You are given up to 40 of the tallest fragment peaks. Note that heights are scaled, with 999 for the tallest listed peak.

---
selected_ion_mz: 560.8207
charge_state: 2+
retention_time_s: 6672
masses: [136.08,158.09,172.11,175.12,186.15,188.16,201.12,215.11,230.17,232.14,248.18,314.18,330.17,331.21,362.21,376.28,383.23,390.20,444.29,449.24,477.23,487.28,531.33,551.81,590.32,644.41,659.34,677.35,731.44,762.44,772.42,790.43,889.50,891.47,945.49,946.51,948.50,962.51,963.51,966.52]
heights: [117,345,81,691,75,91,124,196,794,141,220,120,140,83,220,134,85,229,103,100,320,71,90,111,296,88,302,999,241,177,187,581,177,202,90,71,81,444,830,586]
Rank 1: [+229.1629]-C[+57.0215]SLSLVGR (near certain)
Elemental formula: C44[13C]4H86N13[15N]O14S
Calculated monoisotopic mass: 1119.6273 Da
Intensity explained: 67%
Cleavages seen: 7 of 7
Source protein: Four and a half LIM domains protein 2 (FHL2, Q14192)
Location: 254-261
Precursor neutral mass: 1119.627 Da
Interpreted peaks: b4 = 677.35, intact tag = 230.17, y1 = 175.12, b5 = 790.43, y1-NH3 = 158.09, b2 = 477.23, b4-H2O = 659.34, b3 = 590.32, y7 = 731.44, b1 = 390.20, a1 = 362.21, y2-NH3 = 215.11, b5-H2O = 772.42, a5 = 762.44, b6 = 889.50, y2 = 232.14, internal SL = 201.12, y3-NH3 = 314.18, precursor-H2O++ = 551.81, y4 = 444.29, a2 = 449.24, y5 = 531.33, y6 = 644.41, y3 = 331.21

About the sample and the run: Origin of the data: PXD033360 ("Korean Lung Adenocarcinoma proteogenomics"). The sample originates from Homo sapiens. The sample: material: lung tissue; clinical group: never-smoker lung adenocarcinoma without EGFR or ALK alteration; extract: tryptic peptides, high-pH reversed-phase fraction, global proteome; fraction: 6. Digestion of the proteins employed trypsin. Fragmentation: HCD; instrument: Q Exactive.